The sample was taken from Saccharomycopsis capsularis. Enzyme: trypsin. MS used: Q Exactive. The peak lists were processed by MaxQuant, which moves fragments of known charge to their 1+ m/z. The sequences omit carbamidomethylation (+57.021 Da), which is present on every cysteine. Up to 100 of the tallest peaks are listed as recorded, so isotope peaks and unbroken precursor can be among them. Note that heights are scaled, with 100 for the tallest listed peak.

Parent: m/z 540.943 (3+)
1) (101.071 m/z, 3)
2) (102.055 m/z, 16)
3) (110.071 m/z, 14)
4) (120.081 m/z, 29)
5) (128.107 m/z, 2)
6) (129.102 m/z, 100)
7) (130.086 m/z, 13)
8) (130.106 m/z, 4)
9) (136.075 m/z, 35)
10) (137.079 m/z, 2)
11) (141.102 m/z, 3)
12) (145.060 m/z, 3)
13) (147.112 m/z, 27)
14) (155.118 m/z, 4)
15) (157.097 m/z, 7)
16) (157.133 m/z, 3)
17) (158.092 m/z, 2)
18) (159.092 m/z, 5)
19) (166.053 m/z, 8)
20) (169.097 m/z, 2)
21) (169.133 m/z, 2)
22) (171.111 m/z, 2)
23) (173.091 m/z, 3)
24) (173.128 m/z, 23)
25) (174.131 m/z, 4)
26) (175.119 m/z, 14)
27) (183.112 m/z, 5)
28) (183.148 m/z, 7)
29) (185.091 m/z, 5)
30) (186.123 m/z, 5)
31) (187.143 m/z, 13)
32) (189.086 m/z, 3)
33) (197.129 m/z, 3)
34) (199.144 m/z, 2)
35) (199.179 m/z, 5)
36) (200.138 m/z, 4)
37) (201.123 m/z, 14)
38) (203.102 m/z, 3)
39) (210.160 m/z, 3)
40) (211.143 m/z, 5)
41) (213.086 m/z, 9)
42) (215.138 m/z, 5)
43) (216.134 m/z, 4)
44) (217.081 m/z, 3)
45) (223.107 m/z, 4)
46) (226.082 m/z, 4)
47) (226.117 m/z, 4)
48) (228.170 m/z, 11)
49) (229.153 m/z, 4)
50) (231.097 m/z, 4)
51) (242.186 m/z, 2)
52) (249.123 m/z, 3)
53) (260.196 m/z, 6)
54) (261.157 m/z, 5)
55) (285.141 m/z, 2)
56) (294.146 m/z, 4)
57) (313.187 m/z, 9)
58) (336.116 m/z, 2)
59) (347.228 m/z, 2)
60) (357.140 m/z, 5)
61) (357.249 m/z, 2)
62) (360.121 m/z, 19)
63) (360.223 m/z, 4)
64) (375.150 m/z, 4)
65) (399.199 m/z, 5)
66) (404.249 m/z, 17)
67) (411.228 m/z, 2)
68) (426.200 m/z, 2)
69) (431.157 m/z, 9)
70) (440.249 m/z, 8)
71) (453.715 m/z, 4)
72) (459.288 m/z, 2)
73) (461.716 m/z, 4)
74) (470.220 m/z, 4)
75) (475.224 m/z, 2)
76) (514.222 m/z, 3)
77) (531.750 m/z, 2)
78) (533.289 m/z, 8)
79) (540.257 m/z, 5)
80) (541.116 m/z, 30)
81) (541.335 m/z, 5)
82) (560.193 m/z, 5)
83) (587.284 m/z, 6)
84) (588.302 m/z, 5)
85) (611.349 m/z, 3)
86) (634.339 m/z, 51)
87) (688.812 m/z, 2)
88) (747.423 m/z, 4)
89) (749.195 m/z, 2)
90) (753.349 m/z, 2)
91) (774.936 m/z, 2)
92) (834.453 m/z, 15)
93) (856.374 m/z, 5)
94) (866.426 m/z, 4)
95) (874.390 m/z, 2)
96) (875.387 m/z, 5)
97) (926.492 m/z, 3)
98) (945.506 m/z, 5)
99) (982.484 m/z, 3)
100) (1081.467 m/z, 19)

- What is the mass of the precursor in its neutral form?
  Multiplying (m/z − 1.00728) by 3 gives a neutral mass of 1619.807 Da.

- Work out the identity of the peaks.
  - y1 +K, 147.112
- y2 +L, 260.196
- y3 +S, 347.228
- y4 +G, 404.249
- y5 +E, 533.289
- y6 +T, 634.339
- y7 +I, 747.423
- y8 +S, 834.453
- b2 +KV, 228.170
- b4 +PD, 440.249
- b5 +M(ox), 587.284
- b5²⁺, 294.146
- b8 +AES, 874.390
- y1-H2O, 129.102
- y1-NH3, 130.086
- y2-H2O, 242.186
- y13-NH3²⁺, 688.812
- b2-H2O, 210.160
- b2-NH3, 211.143
- b5-H2O²⁺, 285.141
- int PDM(ox), 360.121
- int TEGS, 375.150
- int PDM(ox)A, 431.157
- imm(E), 102.055
- y1-H2O 13C, 130.106

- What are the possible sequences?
  KVPDM(ox)AESITEGSLK
Probability: 98%
Other candidates: -

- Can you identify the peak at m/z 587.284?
  Assignment for m/z 587.284: b5, i.e. the first 5 residues (KVPDM), charge 1+.

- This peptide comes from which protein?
  dihydrolipoyllysine-residue succinyltransferase (DASC09_058470, A0AAV5QUA5, Saccharomycopsis crataegensis), residues 70 to 84.

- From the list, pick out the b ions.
  b2, b4, b5 and b8.

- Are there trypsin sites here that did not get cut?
  Count: 1. Location: after K1.